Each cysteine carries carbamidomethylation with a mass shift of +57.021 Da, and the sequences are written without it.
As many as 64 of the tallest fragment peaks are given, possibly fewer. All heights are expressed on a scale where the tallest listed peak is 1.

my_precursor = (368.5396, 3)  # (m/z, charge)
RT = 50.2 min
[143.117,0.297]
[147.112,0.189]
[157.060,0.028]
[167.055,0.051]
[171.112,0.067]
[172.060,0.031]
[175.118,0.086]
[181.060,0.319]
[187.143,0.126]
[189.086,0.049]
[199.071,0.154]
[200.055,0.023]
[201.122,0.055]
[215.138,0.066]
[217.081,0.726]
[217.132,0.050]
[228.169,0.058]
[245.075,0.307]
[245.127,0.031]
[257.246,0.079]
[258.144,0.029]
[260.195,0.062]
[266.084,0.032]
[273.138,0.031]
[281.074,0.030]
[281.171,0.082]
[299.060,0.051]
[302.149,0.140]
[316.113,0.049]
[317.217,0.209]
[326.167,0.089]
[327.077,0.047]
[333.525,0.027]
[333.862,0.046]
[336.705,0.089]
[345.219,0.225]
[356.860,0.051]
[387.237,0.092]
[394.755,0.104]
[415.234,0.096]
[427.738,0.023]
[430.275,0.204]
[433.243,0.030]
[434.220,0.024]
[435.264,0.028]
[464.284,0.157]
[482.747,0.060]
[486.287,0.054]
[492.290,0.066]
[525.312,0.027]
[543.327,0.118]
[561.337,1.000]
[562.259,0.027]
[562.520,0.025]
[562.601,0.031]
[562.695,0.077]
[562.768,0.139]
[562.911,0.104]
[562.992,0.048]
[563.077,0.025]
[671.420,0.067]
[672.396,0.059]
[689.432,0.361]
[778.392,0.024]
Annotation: 147.11 -> y1, 260.20 -> y2, 317.22 -> y3, 464.28 -> y4, 561.34 -> y5, 281.17 -> y5 2+, 689.43 -> y6, 345.22 -> y6 2+, 394.76 -> y7 2+, 430.28 -> y8 2+, 245.08 -> b2, 316.11 -> b3, 336.71 -> y6-NH3 2+, 217.08 -> a2, 143.12 -> AV-CO internal, 171.11 -> AV internal, 217.13 -> PF-CO internal, 228.17 -> VK internal, 245.13 -> PF internal, 302.15 -> PFG internal, 415.23 -> PFGL internal
Interpretation: DEAVKPFGLK 90%
PTMs: none | Molecular formula: C51H82N12O15 | Monoisotopic mass: 1102.6023 Da | Organism: Homo sapiens | Measured neutral mass: 1102.597 Da | Residues whose order the peaks leave open: D1-E2

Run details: Biological source: Homo sapiens. The sample: strain: NB4; material: cells; medium: RPMI-1640; method: label-free nanoLC-MS/MS, Q Exactive, Top10 HCD. Fragmentation mode: HCD.